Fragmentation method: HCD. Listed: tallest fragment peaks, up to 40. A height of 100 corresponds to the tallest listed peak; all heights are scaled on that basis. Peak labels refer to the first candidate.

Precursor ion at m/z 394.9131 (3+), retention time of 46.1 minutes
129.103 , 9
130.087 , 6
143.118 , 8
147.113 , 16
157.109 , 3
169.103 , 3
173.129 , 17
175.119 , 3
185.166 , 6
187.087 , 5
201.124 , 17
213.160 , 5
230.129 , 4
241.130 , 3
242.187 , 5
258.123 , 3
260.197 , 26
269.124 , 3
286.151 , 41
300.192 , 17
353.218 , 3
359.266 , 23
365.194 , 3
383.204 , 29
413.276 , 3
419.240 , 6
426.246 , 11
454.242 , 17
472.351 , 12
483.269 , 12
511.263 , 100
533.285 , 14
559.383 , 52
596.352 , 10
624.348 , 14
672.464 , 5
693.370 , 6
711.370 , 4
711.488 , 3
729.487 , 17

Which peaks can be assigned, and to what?
y1 at 147.113, y2 at 260.197, y3 at 359.266, y4 at 472.351, y5 at 559.383, y6 at 672.464, y7 at 729.487, b2 at 286.151, b3 at 383.204, b4 at 454.242, b5 at 511.263, b6 at 624.348, y1-H2O at 129.103, y1-NH3 at 130.087, y2-H2O at 242.187, b2-NH3 at 269.124, b3-H2O at 365.194, b7-H2O at 693.370, a4 at 426.246, a5 at 483.269, a6 at 596.352, LS-CO internal at 173.129, LV-CO internal at 185.166, LS internal at 201.124, LV internal at 213.160, SLV internal at 300.192, LSLV internal at 413.276

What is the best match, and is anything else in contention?
- REPAGLSLVLK (0.99)

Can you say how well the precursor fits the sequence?
That is an error of +3.6 ppm, since the calculated m/z is 394.9117.

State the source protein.
Connector enhancer of kinase suppressor of ras 1 (CNKSR1, Q969H4), residues 272 to 282.

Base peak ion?
The ion b5 gives the peak at m/z 511.263; it corresponds to the first 5 residues (REPAG), charge 1+.

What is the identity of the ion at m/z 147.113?
The signal at m/z 147.113 corresponds to y1, namely the last residue (K), charge 1+.